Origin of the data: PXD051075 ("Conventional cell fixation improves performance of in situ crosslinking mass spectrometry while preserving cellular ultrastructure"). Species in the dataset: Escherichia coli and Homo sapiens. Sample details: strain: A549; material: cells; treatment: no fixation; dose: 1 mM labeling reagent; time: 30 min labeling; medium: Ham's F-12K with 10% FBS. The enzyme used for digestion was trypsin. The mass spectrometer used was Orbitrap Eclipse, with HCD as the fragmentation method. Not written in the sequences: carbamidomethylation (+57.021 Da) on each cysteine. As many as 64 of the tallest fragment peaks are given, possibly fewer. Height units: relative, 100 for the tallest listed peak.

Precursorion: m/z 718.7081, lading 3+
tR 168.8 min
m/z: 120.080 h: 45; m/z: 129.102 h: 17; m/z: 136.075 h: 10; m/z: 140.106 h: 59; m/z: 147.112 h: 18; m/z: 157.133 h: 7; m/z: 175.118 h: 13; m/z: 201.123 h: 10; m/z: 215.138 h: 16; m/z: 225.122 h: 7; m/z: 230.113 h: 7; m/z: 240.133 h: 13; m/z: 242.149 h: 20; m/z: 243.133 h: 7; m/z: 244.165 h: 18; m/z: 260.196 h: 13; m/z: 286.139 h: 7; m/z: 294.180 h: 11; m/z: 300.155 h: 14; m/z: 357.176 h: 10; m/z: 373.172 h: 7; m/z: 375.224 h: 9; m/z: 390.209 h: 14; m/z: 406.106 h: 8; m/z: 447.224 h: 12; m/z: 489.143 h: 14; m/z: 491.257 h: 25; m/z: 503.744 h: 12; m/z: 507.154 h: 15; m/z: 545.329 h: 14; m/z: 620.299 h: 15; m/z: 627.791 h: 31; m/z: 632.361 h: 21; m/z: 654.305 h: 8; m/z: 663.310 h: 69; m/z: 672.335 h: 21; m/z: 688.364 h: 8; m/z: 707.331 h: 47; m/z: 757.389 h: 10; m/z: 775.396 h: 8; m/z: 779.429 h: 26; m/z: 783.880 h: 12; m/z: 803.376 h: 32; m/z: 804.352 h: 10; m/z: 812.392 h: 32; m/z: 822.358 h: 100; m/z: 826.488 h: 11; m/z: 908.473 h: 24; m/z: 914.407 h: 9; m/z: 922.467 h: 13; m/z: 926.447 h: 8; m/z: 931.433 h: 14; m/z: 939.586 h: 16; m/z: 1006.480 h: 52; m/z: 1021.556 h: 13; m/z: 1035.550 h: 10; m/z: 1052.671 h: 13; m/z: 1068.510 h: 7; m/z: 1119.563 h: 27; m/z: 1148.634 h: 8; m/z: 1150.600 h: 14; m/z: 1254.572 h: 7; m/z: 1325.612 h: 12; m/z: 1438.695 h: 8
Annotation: 120.080 -> F immonium; 175.118 -> y1; 225.122 -> b2-NH3; 242.149 -> b2; 357.176 -> b3; 390.209 -> y3; 447.224 -> int DFK[+56.0262]; 491.257 -> y4; 503.744 -> y8++; 620.299 -> y5; 688.364 -> b5; 707.331 -> y6; 757.389 -> b6-H2O; 775.396 -> b6; 804.352 -> y7-H2O; 822.358 -> y7; 922.467 -> b7; 1006.480 -> y8; 1035.550 -> b8; 1119.563 -> y9; 1148.634 -> b9
Candidates:
1) LQDFK[+56.0262]SFLLK[+56.0262]DSETSQR: 0.90
PTMs: propionylation on K5 and propionylation on K10
Chemical formula: C96H152N24O32
Precursor error: +0.9 ppm
Share of listed intensity explained: 40%
Bonds covered: 13 of 16
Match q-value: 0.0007
Protein: Serine hydroxymethyltransferase, mitochondrial (SHMT2, P34897)
Location: 465-481
Taxon: Homo sapiens
Order not fixed by the main ion series: L1-Q2, F4-K5, S15-Q16